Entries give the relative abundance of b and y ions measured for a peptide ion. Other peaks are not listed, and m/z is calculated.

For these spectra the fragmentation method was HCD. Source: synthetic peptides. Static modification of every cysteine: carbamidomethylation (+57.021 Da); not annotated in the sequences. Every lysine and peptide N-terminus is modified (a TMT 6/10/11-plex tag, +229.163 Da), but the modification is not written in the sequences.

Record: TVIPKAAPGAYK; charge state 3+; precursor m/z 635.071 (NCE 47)
331.22 799 b1+
376.28 340 y1+
382.73 20 y5++
430.29 999 b2+
499.34 190 b5++
534.86 130 b6++
539.34 190 y2+
543.37 559 b3+
570.38 90 b7++
610.38 90 y3+
632.39 20 y8++
640.42 20 b4+
647.42 20 b9++
667.40 140 y4+
680.92 110 y9++
764.45 569 y5+
835.49 110 y6+
906.52 70 y7+
1068.72 20 b6+
1360.84 20 y9+

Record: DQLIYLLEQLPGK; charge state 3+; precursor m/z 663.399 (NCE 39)
265.68 160 y3++
322.22 10 y4++
376.28 110 y1+
433.30 110 y2+
473.26 20 b2+
530.35 999 y3+
586.34 110 b3+
643.43 80 y4+
699.42 310 b4+
771.49 30 y5+
862.49 320 b5+
900.54 20 y6+
975.57 220 b6+
1088.66 60 b7+
1217.70 30 b8+
1345.76 10 b9+

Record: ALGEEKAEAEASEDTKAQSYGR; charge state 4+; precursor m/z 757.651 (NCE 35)
175.12 300 y1+
232.14 100 y2+
301.21 500 b1+
395.20 67 y3+
414.29 233 b2+
471.31 100 b3+
482.24 133 y4+
519.80 67 y7++
543.83 233 b6++
570.32 999 y8++
579.35 133 b7++
600.36 266 b4+
610.29 100 y5+
627.84 133 y9++
643.87 366 b8++
679.39 166 b9++
681.33 166 y6+
692.36 33 y10++
729.40 233 b5+
735.87 67 y11++
743.91 333 b10++
767.07 33 y17+++
771.39 166 y12++
779.43 133 b11++
783.09 67 b16+++
806.77 33 b17+++
810.08 33 y18+++
822.95 67 b12++
835.91 33 y13++
849.46 33 b18+++
871.43 133 y14++
878.47 33 b19+++
887.47 67 b13++
909.80 33 y21+++
935.95 67 y15++
944.98 233 b14++
951.83 266 b21+++
971.47 67 y16++
995.50 33 b15++
1139.64 100 y8+
1254.66 33 y9+
1383.71 33 y10+
1470.74 33 y11+
1541.78 33 y12+
1741.86 33 y14+

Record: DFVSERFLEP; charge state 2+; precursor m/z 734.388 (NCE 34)
116.07 140 y1+
345.20 270 b1+
482.26 260 b6++
492.27 110 b2+
555.79 80 b7++
591.33 160 b3+
612.33 140 b8++
661.37 100 y5+
676.86 999 b9++
678.37 80 b4+
790.41 20 y6+
807.41 80 b5+
877.44 60 y7+
976.51 50 y8+
1123.58 180 y9+
1223.66 20 b8+
1352.70 20 b9+

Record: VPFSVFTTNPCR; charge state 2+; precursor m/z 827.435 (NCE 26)
175.12 30 y1+
329.24 919 b1+
432.20 30 y3+
546.25 10 y4+
573.36 20 b3+
647.29 10 y5+
660.39 20 b4+
663.32 90 y11++
748.34 20 y6+
759.46 30 b5+
895.41 60 y7+
906.53 20 b6+
994.48 20 y8+
1007.58 20 b7+
1081.51 30 y9+
1108.62 10 b8+
1222.67 50 b9+
1325.63 999 y11+
1479.75 10 b11+

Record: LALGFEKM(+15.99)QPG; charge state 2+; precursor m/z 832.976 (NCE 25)
173.09 30 y2+
301.15 20 y3+
343.25 170 b1+
414.29 160 b2+
448.19 10 y4+
527.38 200 b3+
584.40 50 b4+
609.39 60 b7++
661.85 10 y10++
682.90 90 b8++
731.47 40 b5+
746.93 999 b9++
795.46 50 b10++
805.44 80 y5+
860.51 90 b6+
934.49 30 y6+
1081.55 10 y7+
1138.58 110 y8+
1217.77 20 b7+
1322.70 80 y10+
1364.80 20 b8+

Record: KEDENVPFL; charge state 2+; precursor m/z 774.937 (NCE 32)
279.17 180 y2+
376.22 519 y3+
475.29 20 y4+
480.77 90 b4++
537.80 999 b5++
587.33 979 b6++
635.86 190 b7++
709.39 170 b8++
716.47 10 b2+
831.50 70 b3+
960.54 40 b4+
1074.58 310 b5+
1173.65 360 b6+

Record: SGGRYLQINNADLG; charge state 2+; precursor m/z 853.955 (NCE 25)
189.12 10 y2+
317.20 20 b1+
496.28 10 b7++
552.82 30 b8++
603.27 10 y6+
609.84 30 b9++
666.86 80 b10++
702.38 130 b11++
759.90 999 b12++
816.44 350 b13++
844.42 10 y8+
863.49 20 b6+
991.55 20 b7+
1104.64 20 b8+
1218.68 10 b9+

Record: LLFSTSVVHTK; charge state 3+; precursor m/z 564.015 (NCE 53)
307.69 30 y3++
343.25 899 b1+
376.28 390 y1+
456.34 999 b2+
477.32 569 y2+
603.41 400 b3+
614.38 110 y3+
690.44 230 b4+
791.49 100 b5+
878.52 50 b6+

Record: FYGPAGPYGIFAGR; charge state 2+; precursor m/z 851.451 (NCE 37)
175.12 290 y1+
232.14 80 y2+
303.18 80 y3+
377.24 999 b1+
440.74 10 y8++
450.25 140 y4+
540.30 450 b2+
553.29 20 y11++
563.33 50 y5+
597.32 430 b3+
620.35 120 y6+
694.38 40 b4+
765.41 280 b5+
783.41 40 y7+
822.43 559 b6+
880.47 200 y8+
919.49 30 b7+
937.49 290 y9+
1008.53 120 y10+
1082.55 100 b8+
1105.58 410 y11+
1139.57 310 b9+
1162.60 669 y12+
1252.66 110 b10+
1325.66 629 y13+
1399.72 40 b11+
1470.76 20 b12+

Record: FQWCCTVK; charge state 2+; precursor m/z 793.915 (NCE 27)
376.28 999 y1+
377.24 689 b1+
448.73 40 y5++
475.34 220 y2+
505.30 639 b2+
576.39 190 y3+
691.38 330 b3+
736.42 320 y4+
851.41 180 b4+
896.45 440 y5+
1011.44 100 b5+
1082.53 360 y6+
1112.49 130 b6+
1210.59 300 y7+
1211.55 310 b7+

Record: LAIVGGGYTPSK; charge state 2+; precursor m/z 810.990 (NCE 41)
343.25 629 b1+
376.28 260 y1+
414.29 999 b2+
463.31 70 y2+
527.38 539 b3+
560.36 629 y3+
626.44 150 b4+
661.41 130 y4+
683.47 60 b5+
740.49 70 b6+
797.51 120 b7+
824.47 30 y5+
881.49 30 y6+
938.51 50 y7+
960.57 70 b8+
995.54 120 y8+
1061.62 30 b9+
1094.60 60 y9+
1207.69 30 y10+
1278.73 20 y11+

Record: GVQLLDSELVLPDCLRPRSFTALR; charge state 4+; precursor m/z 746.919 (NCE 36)
175.12 230 y1+
287.19 30 b1+
288.20 50 y2+
386.26 140 b2+
459.59 230 y11+++
474.27 50 y8++
514.32 569 b3+
530.28 260 y13+++
567.98 140 y14+++
601.00 70 y15+++
627.40 699 b4+
638.70 100 y16+++
681.71 30 y17+++
688.88 330 y11++
694.39 60 y6+
710.72 140 y18+++
740.49 250 b5+
749.06 40 y19+++
764.43 40 b18+++
786.76 50 y20+++
794.92 999 y13++
824.45 30 y21+++
842.46 110 b20+++
851.46 559 y14++
855.51 460 b6+
901.00 480 y15++
937.52 100 b23+++
942.55 220 b7+
957.54 230 y16++
1022.06 80 y17++
1065.58 140 y18++
1071.59 619 b8+
1123.09 120 y19++
1179.63 60 y20++
1184.67 290 b9+
1283.74 120 b10+

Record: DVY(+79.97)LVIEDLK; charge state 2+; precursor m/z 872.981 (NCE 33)
345.20 450 b1+
376.28 549 y1+
444.27 240 b2+
489.36 999 y2+
604.39 260 y3+
687.30 230 b3+
733.43 260 y4+
800.38 270 b4+
846.51 320 y5+
899.45 480 b5+
945.58 200 y6+
1012.53 230 b6+
1058.67 140 y7+
1141.57 120 b7+
1256.60 410 b8+
1301.70 110 y8+
1369.69 50 b9+
1400.76 120 y9+